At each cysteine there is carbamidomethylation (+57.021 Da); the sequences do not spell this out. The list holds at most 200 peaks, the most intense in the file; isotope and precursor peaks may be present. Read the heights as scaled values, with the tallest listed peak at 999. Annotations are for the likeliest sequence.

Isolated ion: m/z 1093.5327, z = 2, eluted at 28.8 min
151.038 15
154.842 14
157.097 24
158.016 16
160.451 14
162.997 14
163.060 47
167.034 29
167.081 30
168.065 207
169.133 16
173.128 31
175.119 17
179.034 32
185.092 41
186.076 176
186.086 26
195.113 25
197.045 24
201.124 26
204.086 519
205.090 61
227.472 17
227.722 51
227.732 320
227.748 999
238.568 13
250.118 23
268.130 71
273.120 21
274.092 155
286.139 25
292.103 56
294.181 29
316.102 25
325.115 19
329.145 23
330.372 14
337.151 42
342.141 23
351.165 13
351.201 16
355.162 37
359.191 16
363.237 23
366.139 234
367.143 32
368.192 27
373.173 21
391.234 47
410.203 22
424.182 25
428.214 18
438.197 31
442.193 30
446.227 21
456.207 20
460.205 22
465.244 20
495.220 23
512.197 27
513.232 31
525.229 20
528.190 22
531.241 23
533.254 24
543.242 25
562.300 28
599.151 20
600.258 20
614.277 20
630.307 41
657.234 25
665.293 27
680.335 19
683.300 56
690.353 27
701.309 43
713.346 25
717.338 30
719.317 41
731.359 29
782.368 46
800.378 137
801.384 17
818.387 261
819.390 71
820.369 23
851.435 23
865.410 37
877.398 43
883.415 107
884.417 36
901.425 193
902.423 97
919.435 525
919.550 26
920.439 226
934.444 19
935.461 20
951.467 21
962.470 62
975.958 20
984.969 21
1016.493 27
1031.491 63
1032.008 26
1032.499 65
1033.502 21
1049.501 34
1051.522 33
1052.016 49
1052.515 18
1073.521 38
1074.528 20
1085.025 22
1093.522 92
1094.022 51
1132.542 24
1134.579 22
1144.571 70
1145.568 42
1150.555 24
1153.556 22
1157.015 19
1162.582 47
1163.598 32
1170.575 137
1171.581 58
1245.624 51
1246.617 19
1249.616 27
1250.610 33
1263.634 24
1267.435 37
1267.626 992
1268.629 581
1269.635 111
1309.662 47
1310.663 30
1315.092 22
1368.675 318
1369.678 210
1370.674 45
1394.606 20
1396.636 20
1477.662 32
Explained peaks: 201.12 [y2-H2O] | 268.13 [b3-H2O] | 273.12 [QSG internal] | 286.14 [b3] | 294.18 [PPV internal] | 351.20 [PPVG internal] | 355.16 [b4-H2O] | 359.19 [SAVT internal] | 368.19 [PVGN internal] | 373.17 [b4] | 391.23 [PPPV internal] | 456.21 [b5-H2O] | 460.21 [PSTSS internal] | 465.24 [PPVGN internal] | 531.24 [PSTSSA internal] | 543.24 [b6-H2O] | 562.30 [PPPVGN internal] | 701.31 [b8-H2O] | 719.32 [b8] | 800.38 [b9-H2O] | 801.38 [b9-H2O isotope] | 818.39 [b9] | 819.39 [b9 isotope] | 877.40 [y9] | 901.43 [b10-H2O] | 902.42 [b10-H2O isotope] | 919.44 [b10] | 920.44 [b10 isotope] | 1016.49 [b11] | 1073.52 [y11] | 1074.53 [y11 isotope] | 1085.03 [precursor-NH3++] | 1153.56 [y12-NH3] | 1170.58 [y12] | 1171.58 [y12 isotope] | 1249.62 [y13-H2O] | 1250.61 [y13-NH3] | 1267.63 [y13] | 1268.63 [y13 isotope] | 1269.64 [y13 2nd isotope] | 1309.66 [b14] | 1310.66 [b14 isotope] | 1368.68 [y14] | 1369.68 [y14 isotope] | 1370.67 [y14 2nd isotope]
Proposed sequence: TSPSTSSAVTPPPVGNQSGQSIS, 85%; else other, 15%
Modified residues: none
Share of listed intensity explained: 47%
Bond coverage: 8 of 22
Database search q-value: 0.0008
Measured neutral mass: 2185.051 Da

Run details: Peptides were produced with trypsin as the protease. Ion dissociation was performed by HCD.